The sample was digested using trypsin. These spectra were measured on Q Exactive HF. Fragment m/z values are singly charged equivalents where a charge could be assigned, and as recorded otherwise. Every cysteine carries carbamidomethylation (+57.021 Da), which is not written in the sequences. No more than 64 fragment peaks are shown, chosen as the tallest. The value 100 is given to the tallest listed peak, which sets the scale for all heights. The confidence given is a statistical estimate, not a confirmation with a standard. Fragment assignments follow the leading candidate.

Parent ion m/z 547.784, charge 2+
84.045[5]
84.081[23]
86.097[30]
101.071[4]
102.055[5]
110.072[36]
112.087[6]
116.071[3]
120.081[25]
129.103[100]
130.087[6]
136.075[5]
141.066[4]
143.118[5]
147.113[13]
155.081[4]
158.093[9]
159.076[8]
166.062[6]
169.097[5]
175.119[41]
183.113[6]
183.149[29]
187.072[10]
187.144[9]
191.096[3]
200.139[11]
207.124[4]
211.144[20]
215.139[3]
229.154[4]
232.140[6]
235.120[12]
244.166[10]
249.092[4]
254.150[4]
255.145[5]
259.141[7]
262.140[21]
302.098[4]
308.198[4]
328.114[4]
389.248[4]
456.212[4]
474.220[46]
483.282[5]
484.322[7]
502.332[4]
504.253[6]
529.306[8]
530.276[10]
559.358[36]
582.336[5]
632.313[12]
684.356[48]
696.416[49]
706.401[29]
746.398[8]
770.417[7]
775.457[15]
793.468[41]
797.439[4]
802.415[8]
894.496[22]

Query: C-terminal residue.
Arginine, symbol R.

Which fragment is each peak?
{"y1": 175.119, "y3": 389.248, "y4": 502.332, "y5": 559.358, "y6": 696.416, "y7": 793.468, "b2": 187.072, "b3": 302.098, "y1-NH3": 158.093, "y2-NH3": 259.141, "y4-H2O": 484.322, "y7-H2O": 775.457, "a2": 159.076, "immonium E-H2O": 84.045, "immonium L/I": 86.097, "immonium E": 102.055, "immonium H": 110.072, "immonium R-NH3": 112.087}

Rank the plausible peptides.
GEDPHGLLTR (firm)

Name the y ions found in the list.
y1, y3, y4, y5, y6 and y7.